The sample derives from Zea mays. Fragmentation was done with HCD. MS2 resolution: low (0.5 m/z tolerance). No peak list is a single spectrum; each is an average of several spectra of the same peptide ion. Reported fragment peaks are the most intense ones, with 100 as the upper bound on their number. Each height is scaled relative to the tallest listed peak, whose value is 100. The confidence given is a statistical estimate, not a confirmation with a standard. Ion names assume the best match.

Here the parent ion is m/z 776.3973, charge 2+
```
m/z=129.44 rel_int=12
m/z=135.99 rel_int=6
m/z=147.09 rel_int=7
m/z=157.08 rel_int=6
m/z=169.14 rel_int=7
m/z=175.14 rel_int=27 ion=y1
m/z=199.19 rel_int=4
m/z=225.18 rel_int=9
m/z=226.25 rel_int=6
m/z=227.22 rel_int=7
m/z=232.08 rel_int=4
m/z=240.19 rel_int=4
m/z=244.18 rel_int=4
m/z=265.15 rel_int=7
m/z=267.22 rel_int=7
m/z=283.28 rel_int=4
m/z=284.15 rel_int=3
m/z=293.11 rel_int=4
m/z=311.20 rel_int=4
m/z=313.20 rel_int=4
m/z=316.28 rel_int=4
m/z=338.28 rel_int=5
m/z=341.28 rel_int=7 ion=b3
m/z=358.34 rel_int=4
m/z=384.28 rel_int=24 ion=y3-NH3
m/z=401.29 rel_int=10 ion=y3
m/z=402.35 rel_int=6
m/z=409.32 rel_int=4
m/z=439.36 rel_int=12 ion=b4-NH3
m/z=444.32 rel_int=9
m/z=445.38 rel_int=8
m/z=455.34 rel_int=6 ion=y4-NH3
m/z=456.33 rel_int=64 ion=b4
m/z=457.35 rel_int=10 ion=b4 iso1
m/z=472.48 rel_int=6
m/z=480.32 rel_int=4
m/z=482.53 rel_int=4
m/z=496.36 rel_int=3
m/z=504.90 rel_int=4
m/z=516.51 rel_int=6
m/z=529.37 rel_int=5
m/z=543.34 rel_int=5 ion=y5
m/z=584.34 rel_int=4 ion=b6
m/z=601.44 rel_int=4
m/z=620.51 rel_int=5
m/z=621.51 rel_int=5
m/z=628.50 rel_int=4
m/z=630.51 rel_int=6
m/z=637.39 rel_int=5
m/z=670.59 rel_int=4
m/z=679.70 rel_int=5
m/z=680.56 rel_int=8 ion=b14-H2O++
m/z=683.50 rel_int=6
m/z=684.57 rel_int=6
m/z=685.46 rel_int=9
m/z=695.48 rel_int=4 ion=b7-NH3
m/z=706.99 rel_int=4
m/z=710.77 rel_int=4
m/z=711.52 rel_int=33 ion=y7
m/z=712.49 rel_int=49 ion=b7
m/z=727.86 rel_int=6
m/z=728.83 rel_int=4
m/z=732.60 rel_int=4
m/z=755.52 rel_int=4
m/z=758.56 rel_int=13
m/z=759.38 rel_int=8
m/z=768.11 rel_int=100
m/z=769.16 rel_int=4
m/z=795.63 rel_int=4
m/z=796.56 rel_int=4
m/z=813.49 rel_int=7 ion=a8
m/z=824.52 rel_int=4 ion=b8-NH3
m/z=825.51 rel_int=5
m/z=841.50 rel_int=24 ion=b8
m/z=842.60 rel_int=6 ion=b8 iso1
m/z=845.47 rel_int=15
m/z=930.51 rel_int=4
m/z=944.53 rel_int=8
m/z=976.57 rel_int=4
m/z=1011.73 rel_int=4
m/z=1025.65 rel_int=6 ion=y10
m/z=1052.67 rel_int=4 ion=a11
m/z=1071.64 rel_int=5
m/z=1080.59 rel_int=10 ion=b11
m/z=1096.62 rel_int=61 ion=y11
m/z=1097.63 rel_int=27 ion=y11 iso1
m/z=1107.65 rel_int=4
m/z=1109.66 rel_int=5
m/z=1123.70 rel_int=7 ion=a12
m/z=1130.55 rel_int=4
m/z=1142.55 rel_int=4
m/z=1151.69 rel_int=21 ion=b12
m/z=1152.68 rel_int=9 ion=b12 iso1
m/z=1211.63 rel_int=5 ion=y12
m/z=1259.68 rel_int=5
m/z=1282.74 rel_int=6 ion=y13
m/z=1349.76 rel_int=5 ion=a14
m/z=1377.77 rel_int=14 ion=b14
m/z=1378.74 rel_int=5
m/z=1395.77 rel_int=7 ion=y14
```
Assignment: RLADAGQEPAAAPER
Confidence in the match: 99%
Theoretical neutral mass: 1550.7801 Da
Explained intensity: 51%
Bonds covered: 12 of 14